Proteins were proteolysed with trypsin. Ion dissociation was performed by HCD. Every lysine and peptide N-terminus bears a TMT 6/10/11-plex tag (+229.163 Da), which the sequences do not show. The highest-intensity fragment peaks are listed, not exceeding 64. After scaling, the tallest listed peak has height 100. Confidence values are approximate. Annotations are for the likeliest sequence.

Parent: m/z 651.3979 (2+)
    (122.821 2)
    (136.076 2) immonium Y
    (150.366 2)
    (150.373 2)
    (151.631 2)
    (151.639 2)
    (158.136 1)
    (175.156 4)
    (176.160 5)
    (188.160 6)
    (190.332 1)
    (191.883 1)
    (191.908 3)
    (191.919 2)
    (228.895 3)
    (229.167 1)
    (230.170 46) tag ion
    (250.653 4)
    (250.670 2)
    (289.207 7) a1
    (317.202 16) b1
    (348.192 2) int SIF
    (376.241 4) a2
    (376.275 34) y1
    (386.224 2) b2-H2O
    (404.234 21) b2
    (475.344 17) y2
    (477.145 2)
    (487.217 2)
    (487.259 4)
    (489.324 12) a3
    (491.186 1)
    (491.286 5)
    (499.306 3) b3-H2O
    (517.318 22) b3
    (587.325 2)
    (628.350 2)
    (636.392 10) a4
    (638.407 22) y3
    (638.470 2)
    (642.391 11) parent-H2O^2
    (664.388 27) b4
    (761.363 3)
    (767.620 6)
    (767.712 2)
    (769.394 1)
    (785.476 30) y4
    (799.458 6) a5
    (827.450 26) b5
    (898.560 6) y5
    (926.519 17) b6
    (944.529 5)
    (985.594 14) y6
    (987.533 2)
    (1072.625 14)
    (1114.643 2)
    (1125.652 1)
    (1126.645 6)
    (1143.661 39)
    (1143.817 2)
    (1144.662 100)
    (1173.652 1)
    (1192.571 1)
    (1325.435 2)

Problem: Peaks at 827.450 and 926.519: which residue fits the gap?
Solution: They sit 99.069 apart, and that matches valine (V) (residue mass 99.068).

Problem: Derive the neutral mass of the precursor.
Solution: 1300.781 Da, calculated as (m/z − 1.00728) × 2.

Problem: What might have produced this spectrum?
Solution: SSIFYVK, probability 0.99

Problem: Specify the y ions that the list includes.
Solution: y1, y2, y3, y4, y5 and y6.

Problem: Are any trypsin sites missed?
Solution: It has none.